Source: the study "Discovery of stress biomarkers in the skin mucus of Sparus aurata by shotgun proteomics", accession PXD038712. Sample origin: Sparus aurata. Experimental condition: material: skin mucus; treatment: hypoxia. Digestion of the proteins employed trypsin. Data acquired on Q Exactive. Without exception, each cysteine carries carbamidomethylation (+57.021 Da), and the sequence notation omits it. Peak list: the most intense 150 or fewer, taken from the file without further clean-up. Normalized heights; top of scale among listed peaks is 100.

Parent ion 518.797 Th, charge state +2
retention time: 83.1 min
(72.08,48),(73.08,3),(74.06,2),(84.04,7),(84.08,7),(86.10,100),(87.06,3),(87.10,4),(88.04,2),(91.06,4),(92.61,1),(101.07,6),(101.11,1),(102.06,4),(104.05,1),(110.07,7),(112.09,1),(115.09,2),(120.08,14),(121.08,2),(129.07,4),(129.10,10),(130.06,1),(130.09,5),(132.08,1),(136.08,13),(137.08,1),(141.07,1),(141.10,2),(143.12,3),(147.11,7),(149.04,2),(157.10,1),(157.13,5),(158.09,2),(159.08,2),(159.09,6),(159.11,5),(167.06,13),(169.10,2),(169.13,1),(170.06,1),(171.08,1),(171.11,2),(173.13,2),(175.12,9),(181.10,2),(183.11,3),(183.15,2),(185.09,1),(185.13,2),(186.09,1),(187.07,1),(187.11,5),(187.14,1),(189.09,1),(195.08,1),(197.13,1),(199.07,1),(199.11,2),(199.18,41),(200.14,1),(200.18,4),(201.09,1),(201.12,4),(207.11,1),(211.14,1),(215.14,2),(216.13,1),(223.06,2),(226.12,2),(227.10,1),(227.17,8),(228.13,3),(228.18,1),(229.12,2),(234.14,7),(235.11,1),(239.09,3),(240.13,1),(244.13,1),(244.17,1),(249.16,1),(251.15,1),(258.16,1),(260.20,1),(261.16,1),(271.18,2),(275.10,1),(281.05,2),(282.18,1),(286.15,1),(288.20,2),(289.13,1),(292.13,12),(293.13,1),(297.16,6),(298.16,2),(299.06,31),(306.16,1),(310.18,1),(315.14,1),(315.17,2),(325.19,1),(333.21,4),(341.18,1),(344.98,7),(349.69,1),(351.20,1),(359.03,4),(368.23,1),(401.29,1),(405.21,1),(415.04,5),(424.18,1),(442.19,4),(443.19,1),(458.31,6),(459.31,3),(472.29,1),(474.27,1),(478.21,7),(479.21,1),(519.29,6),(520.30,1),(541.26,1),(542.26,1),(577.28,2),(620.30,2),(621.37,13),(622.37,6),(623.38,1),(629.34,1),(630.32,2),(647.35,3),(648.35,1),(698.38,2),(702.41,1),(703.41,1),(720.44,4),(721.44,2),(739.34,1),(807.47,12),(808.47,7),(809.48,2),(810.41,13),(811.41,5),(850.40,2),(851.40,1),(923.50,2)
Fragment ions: y1+ = 147.11; y2+ = 234.14; y3+ = 333.21; y5+ = 647.35; y6+ = 810.41; y7+ = 923.50; b2+ = 227.17; y1-H2O+ = 129.10; y1-NH3+ = 130.09; y2-H2O+ = 216.13; y5-H2O+ = 629.34; y5-NH3+ = 630.32; a2+ = 199.18; internal VS-CO = 159.11; internal VS-H2O = 169.10; internal VS = 187.11; internal WV-CO = 258.16; internal WV = 286.15; internal YQ = 292.13; internal QW = 315.14; internal IYQ = 405.21; internal YQW = 478.21; internal YQWV = 577.28; imm(V) = 72.08; imm(Q-NH3) = 84.04; imm(K-NH3) = 84.08; imm(L/I) = 86.10; imm(Q) = 101.07; imm(K) = 101.11; imm(Y) = 136.08; imm(W) = 159.09; imm(V) 13C = 73.08; imm(L/I) 13C = 87.10; imm(Y) 13C = 137.08; a2+ 13C = 200.18; b2+ 13C = 228.18; internal YQ 13C = 293.13; internal YQW 13C = 479.21; y5+ 13C = 648.35; y6+ 13C = 811.41
Candidates, best first:
* LIYQWVSK [secure]
Backbone bonds with an ion: 6 of 7; Protein: Vacuolar protein-sorting-associated protein 25 (VPS25, A0A671YDV4); Taxon: Sparus aurata; Neutral mass: 1035.579 Da; Residues the ladder does not order: Q4-W5